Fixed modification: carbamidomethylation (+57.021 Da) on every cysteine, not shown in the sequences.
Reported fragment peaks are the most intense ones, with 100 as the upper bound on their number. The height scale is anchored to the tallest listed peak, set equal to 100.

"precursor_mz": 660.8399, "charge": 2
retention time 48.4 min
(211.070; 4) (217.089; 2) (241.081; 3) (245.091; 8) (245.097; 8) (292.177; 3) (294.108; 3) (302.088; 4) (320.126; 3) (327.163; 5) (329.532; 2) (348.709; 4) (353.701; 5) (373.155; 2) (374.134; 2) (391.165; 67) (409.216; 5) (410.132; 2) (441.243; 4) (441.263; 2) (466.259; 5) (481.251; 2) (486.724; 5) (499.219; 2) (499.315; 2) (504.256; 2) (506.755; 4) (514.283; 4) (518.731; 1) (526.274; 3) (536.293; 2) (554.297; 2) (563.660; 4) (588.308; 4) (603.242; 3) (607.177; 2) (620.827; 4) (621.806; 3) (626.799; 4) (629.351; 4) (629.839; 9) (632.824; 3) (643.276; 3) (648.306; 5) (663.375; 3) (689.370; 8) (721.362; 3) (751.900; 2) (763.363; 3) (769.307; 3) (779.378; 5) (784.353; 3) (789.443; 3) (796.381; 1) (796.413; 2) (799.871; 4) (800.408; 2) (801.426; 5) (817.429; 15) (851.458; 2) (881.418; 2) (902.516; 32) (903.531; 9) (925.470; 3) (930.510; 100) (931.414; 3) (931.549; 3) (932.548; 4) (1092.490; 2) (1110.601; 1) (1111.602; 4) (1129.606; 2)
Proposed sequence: RVGGATFQIPM(+15.99)Q
Confidence: 99%
Could also be: n/a
Molecular formula: C57H93N17O17S; Calculated mass: 1319.6656 Da; Intensity explained: 57%; Cleavages seen: 6 of 11; Protein match: Small ribosomal subunit protein uS7 (rpsG, A5FMY4); Position in protein: 81-92; Neutral mass: 1319.665 Da; Cleavage: one end was not made by the enzyme
Peak assignments: y2+ = 294.108 | y3+ = 391.165 | y4+ = 504.256 | y6+ = 779.378 | b5+ = 441.263 | b7+ = 689.370 | b8+ = 817.429 | b8++ = 409.216 | b9+ = 930.510 | b10++ = 514.283 | y3-CH4SO+ = 327.163 | y3-H2O+ = 373.155 | y3-NH3+ = 374.134 | b8-NH3+ = 800.408 | b11-CH4SO+ = 1110.601 | a9+ = 902.516

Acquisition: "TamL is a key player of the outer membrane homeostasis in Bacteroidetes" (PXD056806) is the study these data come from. The biological source of the sample is Flavobacterium johnsoniae. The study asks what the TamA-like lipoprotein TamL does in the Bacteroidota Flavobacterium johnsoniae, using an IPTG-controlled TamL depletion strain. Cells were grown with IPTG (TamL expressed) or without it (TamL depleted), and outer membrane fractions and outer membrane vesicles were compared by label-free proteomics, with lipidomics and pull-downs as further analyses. Proteolytic enzyme: trypsin. For these measurements the instrument was timsTOF Pro.